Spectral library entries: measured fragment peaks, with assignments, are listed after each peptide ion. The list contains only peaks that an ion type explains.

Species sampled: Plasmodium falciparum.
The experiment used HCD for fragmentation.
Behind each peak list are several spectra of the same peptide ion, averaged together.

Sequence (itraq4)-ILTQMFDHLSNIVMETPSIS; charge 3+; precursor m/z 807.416
- (110.0714 10) "imm(H)"
- (145.1075 5) "whole tag"
- (157.0972 7) "PS-CO internal"
- (167.0818 26) "PS-H2O internal"
- (185.0925 25) "PS internal"
- (201.1238 10) "y_2-H2O"
- (219.1342 11) "y_2"
- (231.1162 4) "VM internal"
- (258.1940 7) "b_1"
- (261.0906 8) "ME internal"
- (268.1295 13) "TPS-H2O internal"
- (280.1661 14) "PSI-H2O internal"
- (286.1407 5) "TPS internal"
- (298.1766 10) "PSI internal"
- (315.1662 4) "LSN internal"
- (344.1274 5) "MET-H2O internal"
- (362.1380 8) "MET internal"
- (371.2782 5) "b_2"
- (385.2091 4) "y_4-H2O"
- (403.2194 36) "y_4"
- (504.2662 7) "y_5"
- (565.7942 24) "b_8++"
- (600.3875 8) "b_4"
- (622.3352 19) "b_9++"
- (656.8483 8) "b_10-H2O++"
- (665.8531 19) "b_10++"
- (713.8683 36) "b_11-H2O++"
- (722.8738 94) "b_11++"
- (731.4266 7) "b_5"
- (770.9061 8) "b_12-NH3++"
- (779.4156 100) "b_12++"
- (820.4356 5) "b_13-NH3++"
- (828.9501 45) "b_13++"
- (894.4716 9) "b_14++"
- (958.9920 8) "b_15++"
- (959.4931 14) "b_15++ 13C"
- (993.5251 11) "b_7"
- (1130.5780 6) "b_8"
Posterior probability: 99%